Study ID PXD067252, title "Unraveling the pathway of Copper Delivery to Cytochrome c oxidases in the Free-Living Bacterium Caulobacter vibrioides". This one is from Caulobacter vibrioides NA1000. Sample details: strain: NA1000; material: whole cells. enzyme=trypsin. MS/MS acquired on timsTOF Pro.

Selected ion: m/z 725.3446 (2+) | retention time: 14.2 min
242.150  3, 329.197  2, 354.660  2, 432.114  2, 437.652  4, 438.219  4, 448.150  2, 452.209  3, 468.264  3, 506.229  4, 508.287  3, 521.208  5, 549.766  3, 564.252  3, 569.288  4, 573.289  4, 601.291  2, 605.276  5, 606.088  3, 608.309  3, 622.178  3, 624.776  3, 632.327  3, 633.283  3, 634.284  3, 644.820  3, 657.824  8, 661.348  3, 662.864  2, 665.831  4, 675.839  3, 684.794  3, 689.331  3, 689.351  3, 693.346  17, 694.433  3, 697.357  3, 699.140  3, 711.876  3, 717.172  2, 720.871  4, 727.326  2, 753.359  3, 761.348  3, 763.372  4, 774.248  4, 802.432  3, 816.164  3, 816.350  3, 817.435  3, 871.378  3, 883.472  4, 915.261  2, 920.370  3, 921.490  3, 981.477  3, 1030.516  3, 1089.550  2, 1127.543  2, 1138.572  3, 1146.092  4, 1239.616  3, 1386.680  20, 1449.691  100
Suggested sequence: AIGM[+15.9949]DEKPAQAM[+15.9949]R 0.90
PTMs: oxidation on M4 and oxidation on M12; Explained intensity: 11%; Cleavages seen: 4 of 12; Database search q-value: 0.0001; Source protein: Phosphate acyltransferase (plsX, Q9A8I5); Measured neutral mass: 1448.675 Da; Order taken from the database: A1-I2, M4-E6, P8-R13
Fragment ions: 242.15 -> b3, 624.78 -> y11-NH3^2, 633.28 -> y11^2, 689.33 -> y6, 693.35 -> prec-CH4SO^2, 761.35 -> b7, 817.44 -> y7